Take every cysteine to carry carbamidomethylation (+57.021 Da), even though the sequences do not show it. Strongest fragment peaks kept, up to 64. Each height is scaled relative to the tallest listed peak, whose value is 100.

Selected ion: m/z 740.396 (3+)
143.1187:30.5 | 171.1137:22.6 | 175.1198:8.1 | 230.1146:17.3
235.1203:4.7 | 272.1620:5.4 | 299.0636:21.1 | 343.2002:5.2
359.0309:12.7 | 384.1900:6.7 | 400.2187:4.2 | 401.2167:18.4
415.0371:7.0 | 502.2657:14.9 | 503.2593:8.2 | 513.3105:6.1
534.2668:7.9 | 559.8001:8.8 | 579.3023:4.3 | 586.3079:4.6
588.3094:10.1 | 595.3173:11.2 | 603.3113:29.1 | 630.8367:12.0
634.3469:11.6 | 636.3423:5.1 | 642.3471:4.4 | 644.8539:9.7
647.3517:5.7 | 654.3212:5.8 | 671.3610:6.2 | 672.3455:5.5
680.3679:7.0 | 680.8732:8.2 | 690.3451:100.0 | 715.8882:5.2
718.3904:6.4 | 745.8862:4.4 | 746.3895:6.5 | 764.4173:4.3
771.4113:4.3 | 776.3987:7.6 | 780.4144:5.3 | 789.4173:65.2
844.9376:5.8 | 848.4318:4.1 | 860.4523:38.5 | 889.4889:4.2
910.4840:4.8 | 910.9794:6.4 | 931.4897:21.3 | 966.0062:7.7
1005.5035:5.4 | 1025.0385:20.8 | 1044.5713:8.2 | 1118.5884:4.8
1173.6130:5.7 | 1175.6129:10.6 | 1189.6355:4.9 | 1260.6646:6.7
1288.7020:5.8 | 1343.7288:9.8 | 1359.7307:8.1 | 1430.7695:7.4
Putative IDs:
1. AVTQLEPHGLELAAVSTTPER [99%]
Cleavages seen: 16 of 20 | Protein's organism: Homo sapiens | Neutral mass: 2218.166 Da
Fragment assignments: 175.1198 is y1, 401.2167 is y3, 502.2657 is y4, 603.3113 is y5, 690.3451 is y6, 789.4173 is y7, 860.4523 is y8, 931.4897 is y9, 1044.5713 is y10, 1173.6130 is y11, 1343.7288 is y13, 910.4840 is y17 2+, 1025.0385 is y19 2+, 171.1137 is b2, 272.1620 is b3, 400.2187 is b4, 513.3105 is b5, 642.3471 is b6, 1175.6129 is b11, 588.3094 is b11 2+, 1288.7020 is b12, 644.8539 is b12 2+, 1359.7307 is b13, 680.3679 is b13 2+, 1430.7695 is b14, 715.8882 is b14 2+, 384.1900 is y3-NH3, 771.4113 is y7-H2O, 780.4144 is y15-H2O 2+, 844.9376 is y16-H2O 2+, 966.0062 is y18-NH3 2+, 579.3023 is b11-H2O 2+, 636.3423 is b12-NH3 2+, 671.3610 is b13-H2O 2+, 143.1187 is a2, 230.1146 is TQ internal, 235.1203 is PH internal, 343.2002 is TQL internal, 534.2668 is PHGLE internal, 647.3517 is PHGLEL internal, 680.8732 is b13 2+ isotope, 910.9794 is y17 2+ isotope

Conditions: The specimen is from Homo sapiens. The fragments were produced by HCD.